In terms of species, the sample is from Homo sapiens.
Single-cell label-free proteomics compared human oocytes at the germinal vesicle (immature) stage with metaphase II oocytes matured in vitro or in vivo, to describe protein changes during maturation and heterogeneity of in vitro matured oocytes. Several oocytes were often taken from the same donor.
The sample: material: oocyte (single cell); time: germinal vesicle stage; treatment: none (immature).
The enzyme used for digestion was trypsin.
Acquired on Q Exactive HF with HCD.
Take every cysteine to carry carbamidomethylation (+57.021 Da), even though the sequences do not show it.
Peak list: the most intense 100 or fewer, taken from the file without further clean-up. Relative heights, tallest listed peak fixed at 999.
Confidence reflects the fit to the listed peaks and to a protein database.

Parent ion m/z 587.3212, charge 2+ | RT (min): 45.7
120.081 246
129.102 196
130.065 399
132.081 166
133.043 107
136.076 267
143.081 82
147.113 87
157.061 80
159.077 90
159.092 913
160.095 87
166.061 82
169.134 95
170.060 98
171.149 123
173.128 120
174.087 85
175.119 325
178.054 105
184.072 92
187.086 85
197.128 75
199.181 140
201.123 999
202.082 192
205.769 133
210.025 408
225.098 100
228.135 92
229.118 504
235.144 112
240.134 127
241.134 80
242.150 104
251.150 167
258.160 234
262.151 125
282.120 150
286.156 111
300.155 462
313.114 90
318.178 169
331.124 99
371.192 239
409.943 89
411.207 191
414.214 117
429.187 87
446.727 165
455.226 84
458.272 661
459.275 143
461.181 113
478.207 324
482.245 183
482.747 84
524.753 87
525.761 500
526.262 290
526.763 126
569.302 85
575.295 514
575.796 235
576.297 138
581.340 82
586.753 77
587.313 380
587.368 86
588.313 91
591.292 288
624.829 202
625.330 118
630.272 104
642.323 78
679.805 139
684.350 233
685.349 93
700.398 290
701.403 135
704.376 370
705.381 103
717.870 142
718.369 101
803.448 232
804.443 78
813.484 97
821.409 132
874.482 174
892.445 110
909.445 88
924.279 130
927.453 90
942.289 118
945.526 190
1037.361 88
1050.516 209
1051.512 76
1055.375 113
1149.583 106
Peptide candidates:
- DIAAVLICNGK (confidence 99%)
Modifications: only the fixed ones
Elemental formula: C50H88N14O16S
Theoretical neutral mass: 1172.6223 Da
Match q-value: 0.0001
From protein: NACHT, LRR and PYD domains-containing protein 9 (NLRP9, Q7RTR0)
Species: Homo sapiens
Neutral mass: 1172.628 Da
Residues the ladder does not order: D1-I2, N9-G10
Explained peaks: 129.102 -> y1-H2O, 133.043 -> imm. C(cam), 147.113 -> y1, 201.123 -> a2, 229.118 -> b2, 242.150 -> int AAV, 300.155 -> b3, 318.178 -> y3, 371.192 -> b4, 461.181 -> y4-NH3, 478.207 -> y4, 591.292 -> y5, 704.376 -> y6, 705.381 -> y6 M+1, 803.448 -> y7, 874.482 -> y8, 945.526 -> y9